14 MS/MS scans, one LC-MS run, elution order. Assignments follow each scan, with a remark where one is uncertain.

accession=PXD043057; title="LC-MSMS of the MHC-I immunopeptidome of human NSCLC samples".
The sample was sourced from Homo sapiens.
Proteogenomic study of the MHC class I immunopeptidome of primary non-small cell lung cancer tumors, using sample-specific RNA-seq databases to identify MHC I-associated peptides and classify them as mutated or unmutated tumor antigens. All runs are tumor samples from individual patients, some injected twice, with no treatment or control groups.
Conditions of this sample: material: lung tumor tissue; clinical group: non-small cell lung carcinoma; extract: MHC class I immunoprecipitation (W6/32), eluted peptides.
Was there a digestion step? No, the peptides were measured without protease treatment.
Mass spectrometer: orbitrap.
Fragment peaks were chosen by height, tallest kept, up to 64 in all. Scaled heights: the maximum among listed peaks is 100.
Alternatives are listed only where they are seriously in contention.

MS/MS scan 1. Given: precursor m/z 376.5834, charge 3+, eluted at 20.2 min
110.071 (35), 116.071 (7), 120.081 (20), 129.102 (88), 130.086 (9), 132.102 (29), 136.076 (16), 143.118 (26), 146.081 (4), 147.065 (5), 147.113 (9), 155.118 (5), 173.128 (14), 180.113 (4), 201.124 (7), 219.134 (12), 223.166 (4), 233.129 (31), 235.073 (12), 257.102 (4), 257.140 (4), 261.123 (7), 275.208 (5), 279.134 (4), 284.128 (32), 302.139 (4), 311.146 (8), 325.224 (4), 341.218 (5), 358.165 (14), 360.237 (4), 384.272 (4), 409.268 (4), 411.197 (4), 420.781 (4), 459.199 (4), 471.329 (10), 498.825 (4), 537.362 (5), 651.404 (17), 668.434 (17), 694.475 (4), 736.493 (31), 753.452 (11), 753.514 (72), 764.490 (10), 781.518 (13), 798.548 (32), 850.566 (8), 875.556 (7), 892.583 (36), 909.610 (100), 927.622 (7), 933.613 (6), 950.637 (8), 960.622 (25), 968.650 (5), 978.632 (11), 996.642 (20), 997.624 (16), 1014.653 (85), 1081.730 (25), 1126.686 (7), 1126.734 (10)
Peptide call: RLRKNLKSL
Confidence: 95%
Competing matches: none
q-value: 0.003 | Observed mass: 1126.728 Da
Fragment ions:
110.071 35 none
116.071 7 none
120.081 20 none
129.102 88 none
130.086 9 none
132.102 29 y1
136.076 16 none
143.118 26 none
146.081 4 none
147.065 5 none
147.113 9 none
155.118 5 none
173.128 14 none
180.113 4 none
201.124 7 y2-H2O
219.134 12 y2
223.166 4 none
233.129 31 none
235.073 12 none
257.102 4 none
257.140 4 none
261.123 7 none
275.208 5 none
279.134 4 none
284.128 32 none
302.139 4 none
311.146 8 none
325.224 4 none
341.218 5 none
358.165 14 none
360.237 4 none
384.272 4 none
409.268 4 b3-NH3
411.197 4 none
420.781 4 none
459.199 4 none
471.329 10 none
498.825 4 b8++
537.362 5 b4-NH3
651.404 17 b5-NH3
668.434 17 b5
694.475 4 none
736.493 31 none
753.452 11 none
753.514 72 none
764.490 10 b6-NH3
781.518 13 b6
798.548 32 none
850.566 8 none
875.556 7 none
892.583 36 b7-NH3
909.610 100 b7
927.622 7 none
933.613 6 none
950.637 8 none
960.622 25 none
968.650 5 a8
978.632 11 b8-H2O
996.642 20 b8
997.624 16 none
1014.653 85 none
1081.730 25 none
1126.686 7 none
1126.734 10 none

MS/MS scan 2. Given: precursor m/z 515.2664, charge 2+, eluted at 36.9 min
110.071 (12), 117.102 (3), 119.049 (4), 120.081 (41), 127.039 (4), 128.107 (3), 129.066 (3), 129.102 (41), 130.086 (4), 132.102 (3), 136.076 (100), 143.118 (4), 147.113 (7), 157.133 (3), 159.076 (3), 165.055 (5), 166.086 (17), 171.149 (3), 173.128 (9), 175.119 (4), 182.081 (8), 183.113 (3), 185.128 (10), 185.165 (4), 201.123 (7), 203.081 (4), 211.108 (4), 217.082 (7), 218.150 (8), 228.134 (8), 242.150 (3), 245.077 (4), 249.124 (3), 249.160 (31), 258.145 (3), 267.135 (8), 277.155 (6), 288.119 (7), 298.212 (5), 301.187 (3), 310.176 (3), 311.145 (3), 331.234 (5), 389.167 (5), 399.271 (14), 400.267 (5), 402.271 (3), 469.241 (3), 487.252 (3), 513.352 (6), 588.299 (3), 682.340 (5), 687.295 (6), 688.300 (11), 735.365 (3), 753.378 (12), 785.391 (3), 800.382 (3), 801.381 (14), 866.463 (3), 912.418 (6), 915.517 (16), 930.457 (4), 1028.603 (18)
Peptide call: YLAKTGETF
Confidence: 90%
Competing matches: none
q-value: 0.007 | Protein's organism: Homo sapiens | Observed mass: 1028.518 Da
Fragment ions:
110.071 12 none
117.102 3 none
119.049 4 none
120.081 41 imm. F
127.039 4 none
128.107 3 none
129.066 3 none
129.102 41 none
130.086 4 none
132.102 3 none
136.076 100 imm. Y
143.118 4 none
147.113 7 none
157.133 3 int(LA-CO)
159.076 3 int(TG)
165.055 5 none
166.086 17 y1
171.149 3 none
173.128 9 none
175.119 4 none
182.081 8 none
183.113 3 none
185.128 10 int(LA)
185.165 4 none
201.123 7 none
203.081 4 none
211.108 4 none
217.082 7 none
218.150 8 none
228.134 8 none
242.150 3 none
245.077 4 none
249.124 3 y2-H2O
249.160 31 a2
258.145 3 none
267.135 8 y2
277.155 6 b2
288.119 7 int(TGE)
298.212 5 none
301.187 3 int(AKT)
310.176 3 none
311.145 3 none
331.234 5 none
389.167 5 int(TGET)
399.271 14 none
400.267 5 none
402.271 3 none
469.241 3 none
487.252 3 none
513.352 6 none
588.299 3 none
682.340 5 y6
687.295 6 none
688.300 11 none
735.365 3 y7-H2O
753.378 12 y7
785.391 3 none
800.382 3 none
801.381 14 none
866.463 3 y8
912.418 6 none
915.517 16 none
930.457 4 none
1028.603 18 none

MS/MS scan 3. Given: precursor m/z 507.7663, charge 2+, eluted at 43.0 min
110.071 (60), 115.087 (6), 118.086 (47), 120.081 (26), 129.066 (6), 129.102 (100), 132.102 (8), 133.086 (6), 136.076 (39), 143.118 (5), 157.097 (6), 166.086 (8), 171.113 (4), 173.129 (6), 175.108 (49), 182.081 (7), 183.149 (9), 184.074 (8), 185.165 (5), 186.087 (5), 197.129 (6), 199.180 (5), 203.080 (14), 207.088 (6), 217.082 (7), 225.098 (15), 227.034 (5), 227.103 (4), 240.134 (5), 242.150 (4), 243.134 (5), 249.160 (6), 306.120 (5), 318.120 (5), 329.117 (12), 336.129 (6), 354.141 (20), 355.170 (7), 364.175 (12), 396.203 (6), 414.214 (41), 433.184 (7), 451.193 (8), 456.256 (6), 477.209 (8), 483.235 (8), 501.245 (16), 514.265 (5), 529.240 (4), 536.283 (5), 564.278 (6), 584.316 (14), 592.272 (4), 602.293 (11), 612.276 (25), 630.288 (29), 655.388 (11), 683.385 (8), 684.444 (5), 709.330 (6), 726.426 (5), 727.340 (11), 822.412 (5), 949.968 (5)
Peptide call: YIHSEPLGV
Confidence: 95%
Competing matches: none
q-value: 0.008 | Protein's organism: Homo sapiens | Observed mass: 1013.518 Da
Fragment ions:
110.071 60 imm. H
115.087 6 none
118.086 47 y1
120.081 26 none
129.066 6 none
129.102 100 none
132.102 8 none
133.086 6 none
136.076 39 imm. Y
143.118 5 int(LG-CO)
157.097 6 y2-H2O
166.086 8 none
171.113 4 int(LG)
173.129 6 none
175.108 49 y2
182.081 7 none
183.149 9 none
184.074 8 none
185.165 5 none
186.087 5 none
197.129 6 none
199.180 5 none
203.080 14 none
207.088 6 int(HS-H2O)
217.082 7 int(SE)
225.098 15 int(HS)
227.034 5 none
227.103 4 int(EP)
240.134 5 none
242.150 4 none
243.134 5 none
249.160 6 a2
306.120 5 none
318.120 5 none
329.117 12 none
336.129 6 int(HSE-H2O)
354.141 20 int(HSE)
355.170 7 b6-H2O++
364.175 12 b6++
396.203 6 b3-H2O
414.214 41 b3
433.184 7 none
451.193 8 int(HSEP)
456.256 6 none
477.209 8 none
483.235 8 b4-H2O
501.245 16 b4
514.265 5 none
529.240 4 none
536.283 5 none
564.278 6 none
584.316 14 none
592.272 4 none
602.293 11 a5
612.276 25 b5-H2O
630.288 29 b5
655.388 11 none
683.385 8 none
684.444 5 none
709.330 6 b6-H2O
726.426 5 none
727.340 11 b6
822.412 5 b7-H2O
949.968 5 none

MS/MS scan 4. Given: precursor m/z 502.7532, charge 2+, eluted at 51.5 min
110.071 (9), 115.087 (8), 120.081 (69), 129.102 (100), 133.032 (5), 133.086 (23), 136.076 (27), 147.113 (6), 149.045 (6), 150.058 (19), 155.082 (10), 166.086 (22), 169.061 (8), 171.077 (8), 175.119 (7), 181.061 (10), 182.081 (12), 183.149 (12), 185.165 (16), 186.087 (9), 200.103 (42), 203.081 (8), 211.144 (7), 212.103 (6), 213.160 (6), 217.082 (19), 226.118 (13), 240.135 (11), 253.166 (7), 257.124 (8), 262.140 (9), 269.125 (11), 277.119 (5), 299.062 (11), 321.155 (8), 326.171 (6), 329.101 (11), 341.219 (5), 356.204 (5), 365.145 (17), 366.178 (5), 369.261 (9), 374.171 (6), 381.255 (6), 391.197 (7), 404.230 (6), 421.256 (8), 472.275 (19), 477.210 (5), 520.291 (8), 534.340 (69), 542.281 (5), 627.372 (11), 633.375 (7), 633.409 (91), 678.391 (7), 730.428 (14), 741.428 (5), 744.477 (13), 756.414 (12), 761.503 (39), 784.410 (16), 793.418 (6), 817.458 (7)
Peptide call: AQRWIEAM
Confidence: 70%
Competing matches: none
Observed mass: 1003.492 Da
Fragment ions:
110.071 9 none
115.087 8 none
120.081 69 none
129.102 100 none
133.032 5 none
133.086 23 none
136.076 27 none
147.113 6 none
149.045 6 none
150.058 19 y1
155.082 10 none
166.086 22 none
169.061 8 none
171.077 8 none
175.119 7 none
181.061 10 none
182.081 12 none
183.149 12 none
185.165 16 none
186.087 9 none
200.103 42 b2
203.081 8 none
211.144 7 none
212.103 6 none
213.160 6 none
217.082 19 none
226.118 13 none
240.135 11 none
253.166 7 none
257.124 8 none
262.140 9 none
269.125 11 none
277.119 5 none
299.062 11 none
321.155 8 none
326.171 6 none
329.101 11 none
341.219 5 none
356.204 5 b3
365.145 17 none
366.178 5 none
369.261 9 none
374.171 6 none
381.255 6 none
391.197 7 none
404.230 6 none
421.256 8 none
472.275 19 none
477.210 5 none
520.291 8 none
534.340 69 none
542.281 5 b4
627.372 11 none
633.375 7 none
633.409 91 none
678.391 7 none
730.428 14 none
741.428 5 none
744.477 13 none
756.414 12 a6
761.503 39 none
784.410 16 b6
793.418 6 none
817.458 7 none

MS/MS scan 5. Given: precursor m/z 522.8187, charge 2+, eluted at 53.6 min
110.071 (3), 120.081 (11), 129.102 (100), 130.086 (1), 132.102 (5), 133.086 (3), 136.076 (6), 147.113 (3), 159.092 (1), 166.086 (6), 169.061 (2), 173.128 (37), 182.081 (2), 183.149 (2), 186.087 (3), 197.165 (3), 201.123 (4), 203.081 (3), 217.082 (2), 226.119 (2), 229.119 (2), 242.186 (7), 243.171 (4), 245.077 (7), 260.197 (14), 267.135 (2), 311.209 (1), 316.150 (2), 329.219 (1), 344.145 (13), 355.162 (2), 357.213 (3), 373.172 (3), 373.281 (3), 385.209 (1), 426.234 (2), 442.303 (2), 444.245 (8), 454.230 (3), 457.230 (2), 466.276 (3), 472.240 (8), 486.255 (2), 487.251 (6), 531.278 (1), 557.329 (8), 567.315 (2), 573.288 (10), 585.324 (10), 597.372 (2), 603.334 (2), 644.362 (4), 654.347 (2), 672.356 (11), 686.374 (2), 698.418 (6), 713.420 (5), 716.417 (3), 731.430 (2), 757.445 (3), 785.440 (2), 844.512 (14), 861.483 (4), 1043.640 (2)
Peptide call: SLKDEVLKI
Confidence: 95%
Competing matches: none
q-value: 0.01 | Protein's organism: Homo sapiens | Observed mass: 1043.623 Da
Fragment ions:
110.071 3 none
120.081 11 none
129.102 100 none
130.086 1 none
132.102 5 y1
133.086 3 none
136.076 6 none
147.113 3 none
159.092 1 none
166.086 6 none
169.061 2 none
173.128 37 a2
182.081 2 none
183.149 2 none
186.087 3 none
197.165 3 none
201.123 4 b2
203.081 3 none
217.082 2 none
226.119 2 none
229.119 2 none
242.186 7 y2-H2O
243.171 4 y2-NH3
245.077 7 none
260.197 14 y2
267.135 2 none
311.209 1 b3-H2O
316.150 2 none
329.219 1 b3
344.145 13 int(DEV)
355.162 2 int(KDE-H2O)
357.213 3 int(LKD)
373.172 3 int(KDE)
373.281 3 y3
385.209 1 none
426.234 2 b4-H2O
442.303 2 none
444.245 8 b4
454.230 3 none
457.230 2 int(DEVL)
466.276 3 none
472.240 8 int(KDEV)
486.255 2 int(LKDE)
487.251 6 none
531.278 1 none
557.329 8 none
567.315 2 none
573.288 10 b5
585.324 10 none
597.372 2 none
603.334 2 none
644.362 4 a6
654.347 2 b6-H2O
672.356 11 b6
686.374 2 none
698.418 6 none
713.420 5 none
716.417 3 y6
731.430 2 none
757.445 3 a7
785.440 2 b7
844.512 14 y7
861.483 4 none
1043.640 2 none

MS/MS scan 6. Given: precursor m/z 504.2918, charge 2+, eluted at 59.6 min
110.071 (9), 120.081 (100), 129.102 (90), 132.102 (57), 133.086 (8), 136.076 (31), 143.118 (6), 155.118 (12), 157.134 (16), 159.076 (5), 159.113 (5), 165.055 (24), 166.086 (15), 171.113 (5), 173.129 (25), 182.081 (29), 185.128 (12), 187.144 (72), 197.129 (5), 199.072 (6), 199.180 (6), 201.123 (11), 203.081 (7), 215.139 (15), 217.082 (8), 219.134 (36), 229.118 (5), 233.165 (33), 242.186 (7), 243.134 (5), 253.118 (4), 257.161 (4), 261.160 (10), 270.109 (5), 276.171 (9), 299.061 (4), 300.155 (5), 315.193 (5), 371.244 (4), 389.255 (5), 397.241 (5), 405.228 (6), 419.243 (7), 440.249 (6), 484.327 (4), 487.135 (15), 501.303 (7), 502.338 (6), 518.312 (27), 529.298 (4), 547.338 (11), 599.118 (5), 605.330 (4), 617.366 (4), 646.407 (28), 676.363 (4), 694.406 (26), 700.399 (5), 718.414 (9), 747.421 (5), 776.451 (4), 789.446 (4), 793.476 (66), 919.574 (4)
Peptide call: FLKIDTASL
Confidence: 98%
Competing matches: none
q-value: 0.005 | Protein's organism: Homo sapiens | Observed mass: 1006.569 Da
Fragment ions:
110.071 9 none
120.081 100 imm. F
129.102 90 none
132.102 57 y1
133.086 8 none
136.076 31 none
143.118 6 none
155.118 12 none
157.134 16 none
159.076 5 none
159.113 5 none
165.055 24 none
166.086 15 none
171.113 5 none
173.129 25 none
182.081 29 none
185.128 12 none
187.144 72 none
197.129 5 none
199.072 6 none
199.180 6 none
201.123 11 y2-H2O
203.081 7 none
215.139 15 none
217.082 8 none
219.134 36 y2
229.118 5 none
233.165 33 a2
242.186 7 none
243.134 5 none
253.118 4 none
257.161 4 none
261.160 10 b2
270.109 5 none
276.171 9 none
299.061 4 none
300.155 5 none
315.193 5 none
371.244 4 b3-H2O
389.255 5 b3
397.241 5 none
405.228 6 none
419.243 7 none
440.249 6 none
484.327 4 b4-H2O
487.135 15 none
501.303 7 none
502.338 6 b4
518.312 27 none
529.298 4 none
547.338 11 none
599.118 5 none
605.330 4 none
617.366 4 b5
646.407 28 none
676.363 4 none
694.406 26 none
700.399 5 b6-H2O
718.414 9 b6
747.421 5 y7
776.451 4 none
789.446 4 b7
793.476 66 none
919.574 4 none

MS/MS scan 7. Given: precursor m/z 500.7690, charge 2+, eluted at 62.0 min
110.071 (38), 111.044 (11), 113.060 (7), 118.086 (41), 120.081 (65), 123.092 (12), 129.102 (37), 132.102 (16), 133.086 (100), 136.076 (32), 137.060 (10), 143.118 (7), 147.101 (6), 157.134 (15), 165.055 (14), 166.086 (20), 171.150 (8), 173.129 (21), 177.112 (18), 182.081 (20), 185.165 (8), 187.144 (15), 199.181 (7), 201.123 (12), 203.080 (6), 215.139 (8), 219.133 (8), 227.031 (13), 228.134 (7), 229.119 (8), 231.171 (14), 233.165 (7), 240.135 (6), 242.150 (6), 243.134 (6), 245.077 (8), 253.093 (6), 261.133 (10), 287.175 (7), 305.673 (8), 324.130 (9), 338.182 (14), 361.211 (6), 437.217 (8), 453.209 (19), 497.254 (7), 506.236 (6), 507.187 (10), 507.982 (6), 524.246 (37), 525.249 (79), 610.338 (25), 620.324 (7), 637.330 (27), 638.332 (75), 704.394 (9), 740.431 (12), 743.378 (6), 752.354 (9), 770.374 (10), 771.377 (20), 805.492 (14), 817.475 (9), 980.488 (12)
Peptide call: KTGQPEELV
Confidence: 50%
Competing matches: none
Observed mass: 999.523 Da
Fragment ions:
110.071 38 none
111.044 11 none
113.060 7 none
118.086 41 y1
120.081 65 none
123.092 12 none
129.102 37 none
132.102 16 none
133.086 100 none
136.076 32 none
137.060 10 none
143.118 7 none
147.101 6 none
157.134 15 none
165.055 14 none
166.086 20 none
171.150 8 none
173.129 21 none
177.112 18 none
182.081 20 none
185.165 8 none
187.144 15 none
199.181 7 none
201.123 12 none
203.080 6 none
215.139 8 none
219.133 8 none
227.031 13 none
228.134 7 none
229.119 8 none
231.171 14 y2
233.165 7 none
240.135 6 none
242.150 6 none
243.134 6 none
245.077 8 none
253.093 6 none
261.133 10 none
287.175 7 b3
305.673 8 none
324.130 9 none
338.182 14 none
361.211 6 none
437.217 8 none
453.209 19 none
497.254 7 none
506.236 6 none
507.187 10 none
507.982 6 none
524.246 37 none
525.249 79 none
610.338 25 none
620.324 7 none
637.330 27 none
638.332 75 none
704.394 9 none
740.431 12 none
743.378 6 none
752.354 9 b7-H2O
770.374 10 b7
771.377 20 y7
805.492 14 none
817.475 9 none
980.488 12 none
Likely also present: SLHDAIMIV (2+), giving b2 201.123, b3 338.182, b4 453.209, b5 524.246, b6 637.330

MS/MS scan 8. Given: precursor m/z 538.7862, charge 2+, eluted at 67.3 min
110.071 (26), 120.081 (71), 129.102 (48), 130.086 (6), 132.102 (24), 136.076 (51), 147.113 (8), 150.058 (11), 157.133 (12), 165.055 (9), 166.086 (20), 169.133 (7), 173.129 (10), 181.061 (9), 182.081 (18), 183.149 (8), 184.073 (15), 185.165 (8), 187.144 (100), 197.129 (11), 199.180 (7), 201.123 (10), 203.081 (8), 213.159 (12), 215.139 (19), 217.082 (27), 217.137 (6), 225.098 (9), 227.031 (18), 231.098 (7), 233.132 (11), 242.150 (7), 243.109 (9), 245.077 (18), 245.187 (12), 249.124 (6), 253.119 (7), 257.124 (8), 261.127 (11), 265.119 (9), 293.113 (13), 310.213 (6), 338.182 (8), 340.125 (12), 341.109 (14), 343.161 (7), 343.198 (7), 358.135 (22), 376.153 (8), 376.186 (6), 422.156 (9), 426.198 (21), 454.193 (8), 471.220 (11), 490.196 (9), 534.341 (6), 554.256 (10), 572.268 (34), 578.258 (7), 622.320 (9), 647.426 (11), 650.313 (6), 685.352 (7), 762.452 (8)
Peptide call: TIQNDIM(+15.99)LL
Confidence: 95%
Competing matches: none
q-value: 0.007 | Protein's organism: Homo sapiens | Observed mass: 1075.558 Da
Fragment ions:
110.071 26 none
120.081 71 none
129.102 48 none
130.086 6 none
132.102 24 y1
136.076 51 none
147.113 8 none
150.058 11 none
157.133 12 none
165.055 9 none
166.086 20 none
169.133 7 none
173.129 10 none
181.061 9 none
182.081 18 none
183.149 8 none
184.073 15 none
185.165 8 none
187.144 100 a2
197.129 11 b2-H2O
199.180 7 none
201.123 10 none
203.081 8 none
213.159 12 none
215.139 19 b2
217.082 27 none
217.137 6 none
225.098 9 none
227.031 18 none
231.098 7 none
233.132 11 none
242.150 7 none
243.109 9 none
245.077 18 none
245.187 12 y2
249.124 6 none
253.119 7 none
257.124 8 none
261.127 11 none
265.119 9 none
293.113 13 none
310.213 6 none
338.182 8 none
340.125 12 none
341.109 14 none
343.161 7 int(NDI)
343.198 7 b3
358.135 22 int(QND)
376.153 8 int(DIM(+15.99))
376.186 6 none
422.156 9 none
426.198 21 none
454.193 8 none
471.220 11 int(IQND)
490.196 9 int(NDIM(+15.99))
534.341 6 none
554.256 10 b5-H2O
572.268 34 b5
578.258 7 none
622.320 9 none
647.426 11 none
650.313 6 none
685.352 7 b6
762.452 8 none

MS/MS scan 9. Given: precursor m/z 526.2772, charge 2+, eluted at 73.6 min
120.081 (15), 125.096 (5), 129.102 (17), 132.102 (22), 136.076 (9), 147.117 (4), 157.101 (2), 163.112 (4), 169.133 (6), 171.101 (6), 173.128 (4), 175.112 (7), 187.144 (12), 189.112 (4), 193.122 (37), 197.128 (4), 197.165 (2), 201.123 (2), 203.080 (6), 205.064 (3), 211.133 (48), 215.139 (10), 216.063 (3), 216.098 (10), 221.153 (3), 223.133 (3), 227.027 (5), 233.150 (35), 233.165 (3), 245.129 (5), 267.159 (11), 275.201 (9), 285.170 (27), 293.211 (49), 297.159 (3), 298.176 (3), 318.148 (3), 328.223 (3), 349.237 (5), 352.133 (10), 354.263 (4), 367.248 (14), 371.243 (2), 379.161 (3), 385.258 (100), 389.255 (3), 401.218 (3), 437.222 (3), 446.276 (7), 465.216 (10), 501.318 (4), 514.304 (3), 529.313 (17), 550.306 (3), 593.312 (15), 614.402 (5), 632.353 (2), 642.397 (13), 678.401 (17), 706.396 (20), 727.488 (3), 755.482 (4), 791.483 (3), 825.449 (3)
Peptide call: no reliable match
Observed mass: 1050.540 Da

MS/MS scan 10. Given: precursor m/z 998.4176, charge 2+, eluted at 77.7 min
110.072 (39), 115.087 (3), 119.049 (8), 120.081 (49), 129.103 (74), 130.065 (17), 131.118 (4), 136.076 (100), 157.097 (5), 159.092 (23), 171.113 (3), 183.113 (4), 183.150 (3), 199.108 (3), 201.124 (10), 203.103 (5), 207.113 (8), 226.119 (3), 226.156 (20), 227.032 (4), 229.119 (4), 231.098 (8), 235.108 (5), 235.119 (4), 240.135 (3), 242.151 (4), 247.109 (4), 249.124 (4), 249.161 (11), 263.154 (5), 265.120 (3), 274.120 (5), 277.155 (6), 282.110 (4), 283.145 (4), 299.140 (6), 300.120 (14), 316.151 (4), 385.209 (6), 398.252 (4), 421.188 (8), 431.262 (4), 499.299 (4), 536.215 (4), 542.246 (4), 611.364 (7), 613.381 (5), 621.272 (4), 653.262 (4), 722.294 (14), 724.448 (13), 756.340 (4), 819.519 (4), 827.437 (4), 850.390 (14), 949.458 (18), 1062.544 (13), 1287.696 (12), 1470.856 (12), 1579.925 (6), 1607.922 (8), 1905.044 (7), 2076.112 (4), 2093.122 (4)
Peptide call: unidentified
Observed mass: 1994.821 Da

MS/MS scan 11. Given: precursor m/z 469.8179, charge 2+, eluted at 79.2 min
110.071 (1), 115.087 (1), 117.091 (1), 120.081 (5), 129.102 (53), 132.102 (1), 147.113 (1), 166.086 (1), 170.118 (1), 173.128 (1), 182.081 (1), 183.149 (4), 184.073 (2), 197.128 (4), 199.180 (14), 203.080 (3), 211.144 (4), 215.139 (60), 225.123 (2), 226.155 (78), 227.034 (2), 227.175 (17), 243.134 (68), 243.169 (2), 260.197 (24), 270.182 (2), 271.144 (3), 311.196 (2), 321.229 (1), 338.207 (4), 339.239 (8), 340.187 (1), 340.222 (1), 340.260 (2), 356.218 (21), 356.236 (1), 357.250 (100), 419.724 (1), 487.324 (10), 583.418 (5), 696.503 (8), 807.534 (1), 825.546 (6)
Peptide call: IELLLPKL
Confidence: 95%
Competing matches: none
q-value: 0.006 | Protein's organism: Homo sapiens | Observed mass: 937.621 Da
Fragment ions:
110.071 1 none
115.087 1 none
117.091 1 none
120.081 5 none
129.102 53 none
132.102 1 y1
147.113 1 none
166.086 1 none
170.118 1 none
173.128 1 none
182.081 1 none
183.149 4 int(LP-CO)
184.073 2 none
197.128 4 none
199.180 14 int(LL-CO)
203.080 3 none
211.144 4 int(LP)
215.139 60 a2
225.123 2 b2-H2O
226.155 78 int(PK)
227.034 2 none
227.175 17 int(LL)
243.134 68 b2
243.169 2 y2-NH3
260.197 24 y2
270.182 2 none
271.144 3 none
311.196 2 none
321.229 1 none
338.207 4 b3-H2O
339.239 8 y3-H2O
340.187 1 none
340.222 1 y3-NH3
340.260 2 int(LLL)
356.218 21 b3
356.236 1 none
357.250 100 y3
419.724 1 none
487.324 10 none
583.418 5 y5
696.503 8 y6
807.534 1 b7
825.546 6 y7

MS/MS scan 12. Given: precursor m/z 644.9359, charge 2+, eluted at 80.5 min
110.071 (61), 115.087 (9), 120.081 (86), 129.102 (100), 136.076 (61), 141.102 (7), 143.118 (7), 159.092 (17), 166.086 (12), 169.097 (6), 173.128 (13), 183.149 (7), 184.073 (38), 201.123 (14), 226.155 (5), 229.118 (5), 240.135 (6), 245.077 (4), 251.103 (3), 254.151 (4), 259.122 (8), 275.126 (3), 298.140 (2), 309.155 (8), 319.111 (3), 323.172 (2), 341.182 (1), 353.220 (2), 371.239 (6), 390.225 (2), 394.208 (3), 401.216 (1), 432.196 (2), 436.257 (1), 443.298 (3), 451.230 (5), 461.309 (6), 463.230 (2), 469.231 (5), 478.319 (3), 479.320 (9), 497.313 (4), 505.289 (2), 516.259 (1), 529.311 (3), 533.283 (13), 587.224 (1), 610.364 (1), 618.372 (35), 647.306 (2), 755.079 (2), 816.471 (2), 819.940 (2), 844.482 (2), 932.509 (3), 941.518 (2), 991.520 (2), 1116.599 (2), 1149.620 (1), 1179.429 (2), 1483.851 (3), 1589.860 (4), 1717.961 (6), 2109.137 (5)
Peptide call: unidentified
Observed mass: 1287.857 Da

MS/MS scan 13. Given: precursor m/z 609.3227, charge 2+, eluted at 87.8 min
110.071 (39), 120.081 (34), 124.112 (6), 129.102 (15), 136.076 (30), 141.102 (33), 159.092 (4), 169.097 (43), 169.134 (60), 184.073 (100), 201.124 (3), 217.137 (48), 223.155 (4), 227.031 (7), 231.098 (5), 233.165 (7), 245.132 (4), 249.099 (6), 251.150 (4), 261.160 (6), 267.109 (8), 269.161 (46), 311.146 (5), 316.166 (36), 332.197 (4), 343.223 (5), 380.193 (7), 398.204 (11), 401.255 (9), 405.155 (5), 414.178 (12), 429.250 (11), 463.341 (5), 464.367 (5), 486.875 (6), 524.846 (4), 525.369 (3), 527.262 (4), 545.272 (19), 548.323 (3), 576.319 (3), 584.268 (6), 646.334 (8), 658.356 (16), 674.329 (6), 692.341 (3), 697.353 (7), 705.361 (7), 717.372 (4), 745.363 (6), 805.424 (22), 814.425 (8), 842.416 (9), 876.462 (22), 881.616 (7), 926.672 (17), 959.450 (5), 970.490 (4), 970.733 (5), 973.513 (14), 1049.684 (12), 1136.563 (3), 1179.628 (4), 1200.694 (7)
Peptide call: IMPAFIFEHI
Confidence: 99%
Competing matches: none
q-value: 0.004 | Protein's organism: Homo sapiens | Observed mass: 1216.631 Da
Fragment ions:
110.071 39 imm. H
120.081 34 imm. F
124.112 6 none
129.102 15 none
136.076 30 none
141.102 33 none
159.092 4 none
169.097 43 none
169.134 60 none
184.073 100 none
201.124 3 none
217.137 48 a2
223.155 4 none
227.031 7 none
231.098 5 none
233.165 7 none
245.132 4 b2
249.099 6 none
251.150 4 y2-H2O
261.160 6 none
267.109 8 none
269.161 46 y2
311.146 5 none
316.166 36 int(PAF)
332.197 4 int(AFI)
343.223 5 none
380.193 7 y3-H2O
398.204 11 y3
401.255 9 none
405.155 5 none
414.178 12 int(FEH)
429.250 11 int(PAFI)
463.341 5 none
464.367 5 none
486.875 6 none
524.846 4 none
525.369 3 none
527.262 4 y4-H2O
545.272 19 y4
548.323 3 none
576.319 3 int(PAFIF)
584.268 6 none
646.334 8 none
658.356 16 y5
674.329 6 none
692.341 3 none
697.353 7 none
705.361 7 int(PAFIFE)
717.372 4 none
745.363 6 none
805.424 22 y6
814.425 8 none
842.416 9 none
876.462 22 y7
881.616 7 none
926.672 17 none
959.450 5 none
970.490 4 none
970.733 5 none
973.513 14 y8
1049.684 12 none
1136.563 3 none
1179.628 4 none
1200.694 7 none

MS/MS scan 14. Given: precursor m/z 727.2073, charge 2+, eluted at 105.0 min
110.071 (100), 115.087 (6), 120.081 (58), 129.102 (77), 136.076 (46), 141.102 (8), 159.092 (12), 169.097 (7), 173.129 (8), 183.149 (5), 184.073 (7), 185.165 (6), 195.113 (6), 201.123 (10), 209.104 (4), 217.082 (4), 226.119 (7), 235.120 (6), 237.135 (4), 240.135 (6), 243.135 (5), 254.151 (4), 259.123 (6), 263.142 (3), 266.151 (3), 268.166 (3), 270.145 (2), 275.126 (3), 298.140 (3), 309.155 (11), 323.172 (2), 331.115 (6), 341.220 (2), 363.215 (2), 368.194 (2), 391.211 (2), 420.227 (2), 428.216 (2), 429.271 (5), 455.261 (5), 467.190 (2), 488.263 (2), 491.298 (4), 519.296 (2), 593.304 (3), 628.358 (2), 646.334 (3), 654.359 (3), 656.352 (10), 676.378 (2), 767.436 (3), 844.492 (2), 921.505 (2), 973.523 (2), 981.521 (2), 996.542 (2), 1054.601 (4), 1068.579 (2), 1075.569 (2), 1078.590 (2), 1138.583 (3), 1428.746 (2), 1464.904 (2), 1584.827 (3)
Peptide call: unassigned
Observed mass: 1452.400 Da